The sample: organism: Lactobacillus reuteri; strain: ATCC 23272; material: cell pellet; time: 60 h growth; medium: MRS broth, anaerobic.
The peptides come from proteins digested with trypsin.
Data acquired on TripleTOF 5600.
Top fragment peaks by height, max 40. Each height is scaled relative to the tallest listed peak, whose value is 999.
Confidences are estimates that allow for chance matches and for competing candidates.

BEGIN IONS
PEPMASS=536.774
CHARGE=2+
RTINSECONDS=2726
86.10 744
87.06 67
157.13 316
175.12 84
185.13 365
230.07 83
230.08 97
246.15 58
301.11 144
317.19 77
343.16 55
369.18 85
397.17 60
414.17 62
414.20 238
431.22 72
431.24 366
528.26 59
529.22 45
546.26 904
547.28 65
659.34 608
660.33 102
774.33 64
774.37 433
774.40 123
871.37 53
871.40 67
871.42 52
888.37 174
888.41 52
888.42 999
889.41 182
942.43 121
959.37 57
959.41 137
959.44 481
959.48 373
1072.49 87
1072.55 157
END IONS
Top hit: IANDIDNAAR
Confidence: confident, 99%
Close rivals: none found
Theoretical neutral mass: 1071.5309 Da
Share of listed intensity explained: 77%
Cleavages seen: 9 of 9
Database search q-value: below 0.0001
Organism: Limosilactobacillus reuteri
Neutral mass: 1071.533 Da
Order taken from the database: none
What each peak is: 86.10 [L/I immonium], 87.06 [N immonium], 157.13 [a2], 175.12 [y1], 185.13 [b2], 246.15 [y2], 301.11 [internal AND], 317.19 [y3], 343.16 [internal NDI], 397.17 [b4-NH3], 414.20 [b4], 431.24 [y4], 528.26 [prec-NH3++], 529.22 [y5-NH3], 546.26 [y5], 659.34 [y6], 774.37 [y7], 871.40 [y8-NH3], 888.42 [y8], 889.41 [y8 M+1], 942.43 [y9-NH3], 959.44 [y9]